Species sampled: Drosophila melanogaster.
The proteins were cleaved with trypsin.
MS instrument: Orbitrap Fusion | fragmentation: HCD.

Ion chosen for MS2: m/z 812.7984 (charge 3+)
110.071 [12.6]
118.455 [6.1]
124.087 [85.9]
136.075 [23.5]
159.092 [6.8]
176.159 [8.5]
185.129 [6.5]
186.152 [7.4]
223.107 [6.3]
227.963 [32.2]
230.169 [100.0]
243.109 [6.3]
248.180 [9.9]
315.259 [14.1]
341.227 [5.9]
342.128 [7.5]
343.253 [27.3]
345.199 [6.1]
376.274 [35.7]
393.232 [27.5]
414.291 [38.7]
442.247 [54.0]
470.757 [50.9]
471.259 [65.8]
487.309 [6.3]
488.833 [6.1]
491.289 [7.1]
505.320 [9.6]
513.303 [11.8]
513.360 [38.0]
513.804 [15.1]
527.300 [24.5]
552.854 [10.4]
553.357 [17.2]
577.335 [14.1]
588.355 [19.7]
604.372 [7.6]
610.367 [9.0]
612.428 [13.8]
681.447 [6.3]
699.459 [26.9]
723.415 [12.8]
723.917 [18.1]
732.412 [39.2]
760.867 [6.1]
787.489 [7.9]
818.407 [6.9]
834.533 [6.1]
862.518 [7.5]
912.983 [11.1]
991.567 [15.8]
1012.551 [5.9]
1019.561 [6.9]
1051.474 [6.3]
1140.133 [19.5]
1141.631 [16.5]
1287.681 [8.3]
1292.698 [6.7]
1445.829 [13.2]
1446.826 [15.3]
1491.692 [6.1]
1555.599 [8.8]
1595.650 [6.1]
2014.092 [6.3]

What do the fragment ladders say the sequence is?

Precursor at m/z 812.7984 and 3+, hence neutral mass 2435.373 Da.

The y ions, taken from the C-terminus, build up from water plus a proton (19.018):
y1 376.274: +357.256 = K(+229.16)
y2 505.320: +129.046 = E
y? 1445.829: +940.509 = a gap, left open
Gap between the last y ion and the whole peptide (MH+): 990.55 = a gap, left open

Reading from the N-terminal end, the b series starts at a proton (1.007):
b1 343.253: +342.246 = L/I with the terminal +229.16
b2 414.291: +71.038 = A
b3 513.360: +99.069 = V
b4 612.428: +99.068 = V
b5 699.459: +87.031 = S
b6 862.518: +163.059 = Y
b7 991.567: +129.049 = E

Partial sequence: [TMT6plex]-LAVVSYE{940.509}EK[TMT6plex]. Read L as L or I.

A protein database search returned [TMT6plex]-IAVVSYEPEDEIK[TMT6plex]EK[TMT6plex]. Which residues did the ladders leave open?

The gap of 940.509 is PEDEIK[TMT6plex], calculated 940.507.
The whole peptide comes to 2435.377 Da, against 2435.373 measured.

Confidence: 99%
Fragment assignments:
  136.075 imm. Y
  230.169 tag ion
  315.259 a1
  342.128 internal PED
  343.253 b1
  376.274 y1
  414.291 b2
  487.309 y2-18
  505.320 y2
  513.360 b3
  552.854 y5^2
  610.367 y6^2
  612.428 b4
  681.447 b5-18
  699.459 b5
  723.415 y8^2
  723.917 y8^2 13C
  834.533 a6
  862.518 b6
  912.983 y11^2
  991.567 b7
  1445.829 y8
  1446.826 y8 13C